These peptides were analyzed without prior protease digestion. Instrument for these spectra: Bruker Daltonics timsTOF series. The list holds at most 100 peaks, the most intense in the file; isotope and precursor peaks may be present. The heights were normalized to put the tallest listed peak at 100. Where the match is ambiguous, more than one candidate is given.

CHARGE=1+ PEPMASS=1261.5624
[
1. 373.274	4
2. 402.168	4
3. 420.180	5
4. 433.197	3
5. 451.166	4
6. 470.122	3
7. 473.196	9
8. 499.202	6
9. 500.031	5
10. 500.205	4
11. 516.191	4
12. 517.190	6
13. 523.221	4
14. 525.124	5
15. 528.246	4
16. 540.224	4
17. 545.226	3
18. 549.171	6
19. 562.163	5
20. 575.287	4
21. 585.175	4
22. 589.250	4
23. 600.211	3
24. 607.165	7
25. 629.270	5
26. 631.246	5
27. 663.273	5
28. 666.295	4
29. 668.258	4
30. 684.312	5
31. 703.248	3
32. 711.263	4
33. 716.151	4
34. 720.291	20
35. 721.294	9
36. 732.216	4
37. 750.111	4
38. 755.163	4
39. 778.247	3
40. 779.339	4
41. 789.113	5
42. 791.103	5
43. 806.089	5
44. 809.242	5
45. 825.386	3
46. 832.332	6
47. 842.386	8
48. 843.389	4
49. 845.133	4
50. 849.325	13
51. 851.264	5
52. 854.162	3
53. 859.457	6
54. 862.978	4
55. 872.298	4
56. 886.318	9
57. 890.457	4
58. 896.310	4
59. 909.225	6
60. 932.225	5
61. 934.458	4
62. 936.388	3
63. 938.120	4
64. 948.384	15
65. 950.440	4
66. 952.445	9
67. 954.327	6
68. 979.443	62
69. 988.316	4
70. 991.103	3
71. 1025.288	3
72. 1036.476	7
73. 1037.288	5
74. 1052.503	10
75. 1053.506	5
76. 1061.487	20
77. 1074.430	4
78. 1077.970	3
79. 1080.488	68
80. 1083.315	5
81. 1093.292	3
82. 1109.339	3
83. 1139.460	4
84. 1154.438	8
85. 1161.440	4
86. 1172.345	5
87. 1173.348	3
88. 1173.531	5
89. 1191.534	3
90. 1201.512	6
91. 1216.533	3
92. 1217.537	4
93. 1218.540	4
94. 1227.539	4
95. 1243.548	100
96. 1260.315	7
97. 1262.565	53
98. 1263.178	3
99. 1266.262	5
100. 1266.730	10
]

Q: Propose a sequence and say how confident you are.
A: AEIVEGENHTY [secure, 99%]

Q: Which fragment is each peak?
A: 420.180 y3+; 663.273 y5+; 720.291 y6+; 849.325 y7+; 1061.487 y9+; 842.386 b8+; 979.443 b9+; 1080.488 b10+; 1052.503 a10+; 1243.548 prec-H2O+; 721.294 y6+ isotope; 843.389 b8+ isotope; 1053.506 a10+ isotope

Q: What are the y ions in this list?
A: y3, y5, y6, y7 and y9.